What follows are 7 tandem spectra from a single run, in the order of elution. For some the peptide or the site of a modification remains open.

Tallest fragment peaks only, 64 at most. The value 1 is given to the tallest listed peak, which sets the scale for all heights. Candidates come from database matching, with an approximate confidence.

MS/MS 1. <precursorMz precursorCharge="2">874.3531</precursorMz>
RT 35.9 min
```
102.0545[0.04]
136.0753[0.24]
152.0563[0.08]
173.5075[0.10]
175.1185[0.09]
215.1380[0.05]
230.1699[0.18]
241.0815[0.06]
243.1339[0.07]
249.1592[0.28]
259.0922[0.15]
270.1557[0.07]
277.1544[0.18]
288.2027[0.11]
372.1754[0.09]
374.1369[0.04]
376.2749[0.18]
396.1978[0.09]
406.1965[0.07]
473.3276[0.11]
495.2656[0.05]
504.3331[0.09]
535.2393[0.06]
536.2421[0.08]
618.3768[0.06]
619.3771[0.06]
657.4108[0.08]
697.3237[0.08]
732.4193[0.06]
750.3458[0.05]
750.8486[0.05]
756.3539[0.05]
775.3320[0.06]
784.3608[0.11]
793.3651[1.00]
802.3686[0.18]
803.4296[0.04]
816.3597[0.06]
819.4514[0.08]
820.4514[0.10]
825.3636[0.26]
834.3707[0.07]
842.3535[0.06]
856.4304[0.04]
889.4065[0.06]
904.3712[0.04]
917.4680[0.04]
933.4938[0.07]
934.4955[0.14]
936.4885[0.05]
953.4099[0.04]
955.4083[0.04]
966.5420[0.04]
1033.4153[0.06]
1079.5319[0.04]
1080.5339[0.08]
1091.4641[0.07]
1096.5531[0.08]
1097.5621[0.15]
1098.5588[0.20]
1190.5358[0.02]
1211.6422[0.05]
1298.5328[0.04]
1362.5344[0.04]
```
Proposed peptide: [+42.0106]-ARGS[+79.9663]VSDEEM[+15.9949]MELR (more likely than not, 70%); else [+42.0106]-ARGSVS[+79.9663]DEEM[+15.9949]MELR (less likely, 10%); else [+42.0106]-ARGSVS[+79.9663]DEEMM[+15.9949]ELR (less likely, 10%)
The site of the modification is ambiguous.
Source protein: Plastin-2 (LCP1, P13796)
Position in protein: 2-15
Labelled peaks (top candidate): 102.0545 = Imm-E; 175.1185 = y_1; 270.1557 = b_2; 288.2027 = y_2; 396.1978 = b_4-H3PO4; 495.2656 = b_5-H3PO4; 697.3237 = b_7-H3PO4; 825.3636 = precursor-H3PO4²⁺; 842.3535 = precursor-CH4SO²⁺; 889.4065 = y_7-CH4SO; 953.4099 = y_7; 955.4083 = b_9-H3PO4; 1091.4641 = y_9-CH4SO; 1190.5358 = y_10-CH4SO; 1362.5344 = b_12-H3PO4

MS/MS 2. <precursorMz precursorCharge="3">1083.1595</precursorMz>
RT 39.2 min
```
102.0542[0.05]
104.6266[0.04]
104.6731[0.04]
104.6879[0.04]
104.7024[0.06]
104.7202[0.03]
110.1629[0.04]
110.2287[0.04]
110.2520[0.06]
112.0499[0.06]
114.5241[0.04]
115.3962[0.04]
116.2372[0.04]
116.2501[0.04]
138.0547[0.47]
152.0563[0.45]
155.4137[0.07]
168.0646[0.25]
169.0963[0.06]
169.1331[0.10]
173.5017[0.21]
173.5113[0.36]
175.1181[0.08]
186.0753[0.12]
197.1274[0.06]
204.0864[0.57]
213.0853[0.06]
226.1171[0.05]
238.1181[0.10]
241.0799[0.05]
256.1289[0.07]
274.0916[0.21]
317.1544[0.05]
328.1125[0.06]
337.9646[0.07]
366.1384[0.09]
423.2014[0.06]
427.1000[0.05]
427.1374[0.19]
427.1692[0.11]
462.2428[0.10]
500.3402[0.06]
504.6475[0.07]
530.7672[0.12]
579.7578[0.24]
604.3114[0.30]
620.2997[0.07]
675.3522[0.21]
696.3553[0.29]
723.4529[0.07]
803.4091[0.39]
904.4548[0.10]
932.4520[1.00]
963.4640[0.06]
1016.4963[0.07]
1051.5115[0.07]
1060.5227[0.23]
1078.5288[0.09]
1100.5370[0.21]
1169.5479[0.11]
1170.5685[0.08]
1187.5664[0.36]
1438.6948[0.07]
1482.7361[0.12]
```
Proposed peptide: [+229.1629]-TSADAQEPASPVVSPQQS[+79.9663]PPTS[+79.9663]PHTWR (more likely than not, 75%); else [+229.1629]-TSADAQEPASPVVS[+79.9663]PQQSPPTS[+79.9663]PHTWR (less likely, 10%); else [+229.1629]-TSADAQEPASPVVSPQQS[+79.9663]PPT[+79.9663]SPHTWR (less likely, 5%)
The site of the modification is ambiguous.
Source protein: RalBP1-associated Eps domain-containing protein 1 (REPS1, Q96D71)
Position in protein: 153-179
Labelled peaks (top candidate): 102.0542 = Imm-E; 169.0963 = internal-PA; 169.1331 = internal-PV-CO; 175.1181 = y_1; 197.1274 = internal-PV; 226.1171 = internal-PQ; 238.1181 = internal-PAS-H2O; 256.1289 = internal-PAS; 462.2428 = y_3; 530.7672 = y_9-H3PO4²⁺; 579.7578 = y_9²⁺; 604.3114 = b_4; 675.3522 = b_5; 696.3553 = y_5; 803.4091 = b_6; 904.4548 = a_7; 932.4520 = b_7; 963.4640 = y_8-H3PO4; 1060.5227 = y_9-H3PO4; 1100.5370 = b_9; 1169.5479 = b_10-H2O; 1187.5664 = b_10; 1482.7361 = b_13

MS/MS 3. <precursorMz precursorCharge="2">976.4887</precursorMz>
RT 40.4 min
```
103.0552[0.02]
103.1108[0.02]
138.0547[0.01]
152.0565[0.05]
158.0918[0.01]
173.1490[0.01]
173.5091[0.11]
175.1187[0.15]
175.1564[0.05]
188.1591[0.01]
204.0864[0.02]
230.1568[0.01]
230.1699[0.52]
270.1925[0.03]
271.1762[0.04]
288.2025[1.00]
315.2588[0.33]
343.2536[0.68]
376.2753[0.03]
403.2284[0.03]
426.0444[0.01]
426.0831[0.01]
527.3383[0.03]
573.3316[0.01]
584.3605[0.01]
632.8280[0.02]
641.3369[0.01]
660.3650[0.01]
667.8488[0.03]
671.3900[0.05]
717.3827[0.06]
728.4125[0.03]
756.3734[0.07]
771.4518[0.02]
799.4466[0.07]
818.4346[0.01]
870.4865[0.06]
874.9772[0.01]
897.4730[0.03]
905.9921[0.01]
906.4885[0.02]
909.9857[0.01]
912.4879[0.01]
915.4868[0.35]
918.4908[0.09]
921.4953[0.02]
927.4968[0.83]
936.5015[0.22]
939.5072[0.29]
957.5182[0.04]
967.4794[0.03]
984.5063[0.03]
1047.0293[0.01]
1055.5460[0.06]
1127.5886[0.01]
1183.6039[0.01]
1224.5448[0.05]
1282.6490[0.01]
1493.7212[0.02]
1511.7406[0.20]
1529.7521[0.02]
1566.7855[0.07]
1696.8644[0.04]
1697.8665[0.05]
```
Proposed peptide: [+229.1629]-LPSGSGAAS[+79.9663]PTGSAVDIR (almost certain, 99%)
Calculated mass: 1950.9615 Da
Matched intensity: 83%
Source protein: Neuroblast differentiation-associated protein AHNAK (AHNAK, Q09666)
Position in protein: 208-225
Labelled peaks: 158.0918 = y_1-NH3; 175.1187 = y_1; 230.1699 = tag ion; 270.1925 = y_2-H2O; 271.1762 = y_2-NH3; 288.2025 = y_2; 315.2588 = a_1; 343.2536 = b_1; 403.2284 = y_3; 527.3383 = b_3; 573.3316 = y_5; 584.3605 = b_4; 660.3650 = y_6; 671.3900 = b_5; 717.3827 = y_7; 728.4125 = b_6; 756.3734 = y_17-H3PO4²⁺; 771.4518 = a_7; 799.4466 = b_7; 818.4346 = y_8; 870.4865 = b_8; 897.4730 = y_9-H2O; 915.4868 = y_9; 927.4968 = precursor-H3PO4²⁺; 939.5072 = b_9-H3PO4; 967.4794 = precursor-H2O²⁺; 984.5063 = y_10-H3PO4; 1055.5460 = y_11-H3PO4; 1183.6039 = y_13-H3PO4; 1511.7406 = y_17-H3PO4; 1566.7855 = b_16-H3PO4

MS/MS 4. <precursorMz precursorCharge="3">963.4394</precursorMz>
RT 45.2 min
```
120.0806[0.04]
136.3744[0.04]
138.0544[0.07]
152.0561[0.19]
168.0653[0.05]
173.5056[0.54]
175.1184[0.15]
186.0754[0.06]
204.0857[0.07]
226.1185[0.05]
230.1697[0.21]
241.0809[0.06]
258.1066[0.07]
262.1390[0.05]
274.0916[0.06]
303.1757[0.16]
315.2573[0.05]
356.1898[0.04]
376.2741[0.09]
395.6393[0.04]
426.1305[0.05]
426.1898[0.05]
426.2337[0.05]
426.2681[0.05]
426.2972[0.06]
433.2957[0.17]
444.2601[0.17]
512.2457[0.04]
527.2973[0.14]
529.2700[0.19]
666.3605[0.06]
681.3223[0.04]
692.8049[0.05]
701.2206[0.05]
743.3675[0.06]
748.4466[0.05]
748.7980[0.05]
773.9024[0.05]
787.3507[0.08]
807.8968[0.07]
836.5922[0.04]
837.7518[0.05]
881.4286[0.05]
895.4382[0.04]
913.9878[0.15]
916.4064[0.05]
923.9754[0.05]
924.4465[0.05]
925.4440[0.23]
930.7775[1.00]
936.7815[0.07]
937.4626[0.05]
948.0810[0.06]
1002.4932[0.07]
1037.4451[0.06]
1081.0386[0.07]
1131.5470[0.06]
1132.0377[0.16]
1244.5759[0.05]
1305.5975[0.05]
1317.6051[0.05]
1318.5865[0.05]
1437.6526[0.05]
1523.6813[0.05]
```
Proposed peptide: [+229.1629]-LESTARPS[+79.9663]ESSEEFLEEEPEQR (more likely than not, 80%); else something unlisted (less likely, 20%)
Labelled peaks: 120.0806 = Imm-F; 175.1184 = y_1; 230.1697 = tag ion; 258.1066 = internal-EQ; 303.1757 = y_2; 315.2573 = a_1; 444.2601 = b_6²⁺; 512.2457 = y_4-NH3; 527.2973 = b_8-H3PO4²⁺; 529.2700 = y_4; 743.3675 = b_12-H3PO4²⁺; 787.3507 = y_6; 807.8968 = b_13-H3PO4²⁺; 881.4286 = b_14-H3PO4²⁺; 916.4064 = y_7; 930.7775 = precursor-H3PO4³⁺; 1002.4932 = b_16-H3PO4²⁺; 1131.5470 = b_18-H3PO4²⁺; 1244.5759 = b_20-H3PO4²⁺; 1305.5975 = y_10; 1437.6526 = b_11-NH3

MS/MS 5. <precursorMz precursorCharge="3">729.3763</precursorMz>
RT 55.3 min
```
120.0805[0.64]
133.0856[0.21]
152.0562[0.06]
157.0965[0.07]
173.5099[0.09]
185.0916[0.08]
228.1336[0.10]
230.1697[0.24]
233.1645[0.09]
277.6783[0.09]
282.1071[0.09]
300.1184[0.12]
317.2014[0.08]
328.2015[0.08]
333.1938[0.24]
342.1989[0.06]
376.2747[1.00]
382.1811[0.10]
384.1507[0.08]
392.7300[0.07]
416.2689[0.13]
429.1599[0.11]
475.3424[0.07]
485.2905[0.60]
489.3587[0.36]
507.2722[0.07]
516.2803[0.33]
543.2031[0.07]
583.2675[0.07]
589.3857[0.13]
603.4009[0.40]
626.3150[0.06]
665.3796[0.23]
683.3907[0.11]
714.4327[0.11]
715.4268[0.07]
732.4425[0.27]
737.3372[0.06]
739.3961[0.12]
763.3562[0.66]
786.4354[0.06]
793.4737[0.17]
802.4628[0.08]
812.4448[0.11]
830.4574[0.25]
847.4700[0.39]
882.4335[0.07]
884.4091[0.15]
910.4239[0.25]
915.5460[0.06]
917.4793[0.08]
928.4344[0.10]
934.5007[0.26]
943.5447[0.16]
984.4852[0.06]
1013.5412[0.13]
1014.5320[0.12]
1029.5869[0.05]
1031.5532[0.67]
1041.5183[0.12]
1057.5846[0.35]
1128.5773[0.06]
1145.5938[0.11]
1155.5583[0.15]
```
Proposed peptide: [+229.1629]-SVS[+79.9663]PTFLNPSDENLK[+229.1629] (almost certain, 99%)
Calculated mass: 2185.1074 Da
Matched intensity: 77%
Source protein: A-kinase anchor protein 11 (AKAP11, Q9UKA4)
Position in protein: 1240-1254
Labelled peaks: 120.0805 = Imm-F; 157.0965 = internal-PS-CO; 185.0916 = internal-PS; 228.1336 = internal-LN; 230.1697 = tag ion; 282.1071 = internal-PSD-H2O; 300.1184 = internal-PSD; 317.2014 = b_1; 376.2747 = y_1; 416.2689 = b_2; 429.1599 = internal-PSDE; 485.2905 = b_3-H3PO4; 489.3587 = y_2; 507.2722 = y_7-H2O²⁺; 516.2803 = y_7²⁺; 543.2031 = internal-PSDEN; 583.2675 = b_3; 603.4009 = y_3; 683.3907 = b_5-H3PO4; 714.4327 = y_4-H2O; 732.4425 = y_4; 763.3562 = b_5-H2O; 830.4574 = b_6-H3PO4; 847.4700 = y_5; 910.4239 = b_6-H2O; 917.4793 = y_6-NH3; 928.4344 = b_6; 934.5007 = y_6; 943.5447 = b_7-H3PO4; 1013.5412 = y_7-H2O; 1014.5320 = y_7-NH3; 1031.5532 = y_7; 1041.5183 = b_7; 1057.5846 = b_8-H3PO4; 1128.5773 = y_8-NH3; 1145.5938 = y_8; 1155.5583 = b_8

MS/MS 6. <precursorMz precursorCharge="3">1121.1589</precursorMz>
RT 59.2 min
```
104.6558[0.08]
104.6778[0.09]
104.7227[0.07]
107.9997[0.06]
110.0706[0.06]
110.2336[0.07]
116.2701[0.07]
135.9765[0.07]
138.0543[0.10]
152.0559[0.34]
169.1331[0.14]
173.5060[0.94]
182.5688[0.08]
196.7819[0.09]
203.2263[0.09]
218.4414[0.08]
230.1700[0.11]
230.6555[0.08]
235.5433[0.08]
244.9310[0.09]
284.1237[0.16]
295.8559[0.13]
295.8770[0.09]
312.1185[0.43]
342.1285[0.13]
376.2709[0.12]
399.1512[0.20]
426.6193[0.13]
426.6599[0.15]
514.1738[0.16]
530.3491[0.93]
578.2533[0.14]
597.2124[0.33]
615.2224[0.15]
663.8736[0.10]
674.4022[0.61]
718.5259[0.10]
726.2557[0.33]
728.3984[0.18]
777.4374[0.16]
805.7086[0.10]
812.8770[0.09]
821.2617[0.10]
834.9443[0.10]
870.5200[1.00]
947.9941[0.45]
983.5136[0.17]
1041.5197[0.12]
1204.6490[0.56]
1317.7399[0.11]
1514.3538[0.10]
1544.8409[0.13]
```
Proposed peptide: [+42.0106]-AS[+79.9663]ESDTEEFYDAPEDVHLGGGYPVGSPGK[+229.1629] (about even, 55%); else [+42.0106]-ASES[+79.9663]DTEEFYDAPEDVHLGGGYPVGSPGK[+229.1629] (less likely, 35%)
The site of the modification is ambiguous.
Source protein: WD repeat-containing protein 44 (WDR44, Q5JSH3)
Position in protein: 2-30
Labelled peaks (top candidate): 110.0706 = Imm-H; 230.1700 = tag ion; 284.1237 = internal-DAP; 312.1185 = b_3-H3PO4; 342.1285 = internal-PED; 376.2709 = y_1; 399.1512 = b_4-H3PO4; 514.1738 = b_5-H3PO4; 530.3491 = y_3; 578.2533 = internal-PEDVH; 615.2224 = b_6-H3PO4; 674.4022 = y_5; 777.4374 = y_14²⁺; 834.9443 = y_15²⁺; 870.5200 = y_7; 947.9941 = y_17²⁺; 983.5136 = y_18²⁺; 1204.6490 = y_11; 1317.7399 = y_12

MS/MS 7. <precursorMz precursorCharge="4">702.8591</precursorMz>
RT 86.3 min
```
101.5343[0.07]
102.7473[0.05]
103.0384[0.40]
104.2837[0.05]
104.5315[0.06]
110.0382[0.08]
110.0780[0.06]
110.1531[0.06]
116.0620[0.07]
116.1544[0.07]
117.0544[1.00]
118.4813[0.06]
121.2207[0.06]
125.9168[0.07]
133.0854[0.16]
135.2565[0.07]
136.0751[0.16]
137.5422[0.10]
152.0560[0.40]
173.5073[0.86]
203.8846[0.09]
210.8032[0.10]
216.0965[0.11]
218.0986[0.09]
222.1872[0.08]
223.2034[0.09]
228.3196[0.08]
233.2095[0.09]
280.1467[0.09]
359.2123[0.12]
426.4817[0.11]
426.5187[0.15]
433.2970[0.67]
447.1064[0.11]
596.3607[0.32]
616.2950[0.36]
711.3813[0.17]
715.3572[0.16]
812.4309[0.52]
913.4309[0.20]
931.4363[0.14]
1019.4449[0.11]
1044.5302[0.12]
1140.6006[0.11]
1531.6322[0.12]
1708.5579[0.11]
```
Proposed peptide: [+229.1629]-EPC[+57.0215]VESLVSQYFQTVTDYGK[+229.1629] (almost certain, 99%)
Calculated mass: 2807.4093 Da
Matched intensity: 36%
Source protein: Apolipoprotein A-II (APOA2, P02652)
Position in protein: 27-46
Labelled peaks: 136.0751 = Imm-Y; 359.2123 = b_1; 433.2970 = y_2; 596.3607 = y_3; 616.2950 = b_3; 711.3813 = y_4; 715.3572 = b_4; 812.4309 = y_5; 913.4309 = b_6-H2O; 931.4363 = b_6; 1044.5302 = b_7; 1140.6006 = y_8

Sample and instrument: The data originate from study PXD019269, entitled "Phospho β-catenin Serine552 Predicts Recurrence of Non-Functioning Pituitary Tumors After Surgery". This sample is of Homo sapiens origin. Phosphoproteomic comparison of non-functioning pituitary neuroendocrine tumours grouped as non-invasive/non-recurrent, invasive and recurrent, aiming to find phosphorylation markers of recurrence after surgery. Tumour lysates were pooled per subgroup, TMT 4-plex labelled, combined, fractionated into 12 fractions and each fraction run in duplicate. Experimental condition: material: pituitary tumour tissue; clinical group: non-functioning pituitary tumour; extract: TiO2 phosphopeptide enrichment; tmt channels: non-invasive/non-recurrent (126), invasive (127, 129), recurrent (130); fraction: bRPLC fraction 3. Protease for the digest: trypsin. Data were collected with HCD fragmentation on LTQ Orbitrap.